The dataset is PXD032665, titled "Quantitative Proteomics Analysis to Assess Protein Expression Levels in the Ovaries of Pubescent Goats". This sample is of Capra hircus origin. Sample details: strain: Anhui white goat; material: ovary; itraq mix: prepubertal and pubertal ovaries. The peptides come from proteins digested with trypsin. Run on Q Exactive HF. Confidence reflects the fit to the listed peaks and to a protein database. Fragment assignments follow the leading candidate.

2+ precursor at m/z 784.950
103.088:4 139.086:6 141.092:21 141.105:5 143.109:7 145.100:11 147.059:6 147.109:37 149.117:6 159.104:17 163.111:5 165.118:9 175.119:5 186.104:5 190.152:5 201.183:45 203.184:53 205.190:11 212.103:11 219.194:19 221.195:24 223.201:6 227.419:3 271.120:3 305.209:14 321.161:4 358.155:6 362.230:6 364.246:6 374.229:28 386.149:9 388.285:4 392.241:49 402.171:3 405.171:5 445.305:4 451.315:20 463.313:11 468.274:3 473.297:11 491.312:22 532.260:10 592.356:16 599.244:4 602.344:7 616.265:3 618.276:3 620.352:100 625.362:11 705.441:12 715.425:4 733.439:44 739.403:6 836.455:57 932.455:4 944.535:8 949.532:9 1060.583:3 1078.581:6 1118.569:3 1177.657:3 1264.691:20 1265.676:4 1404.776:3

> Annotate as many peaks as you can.
y(1) 451.32 | y(2) 625.36 | y(3) 739.40 | y(4) 836.46 | y(5) 949.53 | y(6) 1078.58 | y(7) 1177.66 | b(1) 392.24 | b(2) 491.31 | b(3) 620.35 | b(4) 733.44 | b(6) 944.54 | b(7) 1118.57 | y(6)-H2O 1060.58 | b(2)-H2O 473.30 | b(3)-H2O 602.34 | b(4)-H2O 715.43 | a(1) 364.25 | a(2) 463.31 | a(3) 592.36 | a(4) 705.44 | int. PN 212.10 | int. PNC(pam) 386.15 | intact tag 305.21

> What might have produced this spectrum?
(itraq8)-SVELPNC(pam)K(itraq8)
Match confidence: 0.90

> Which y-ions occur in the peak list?
y1, y2, y3, y4, y5, y6 and y7.

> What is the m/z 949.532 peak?
m/z 949.532: y(5), the last 5 residues (LPNCK), charge 1+.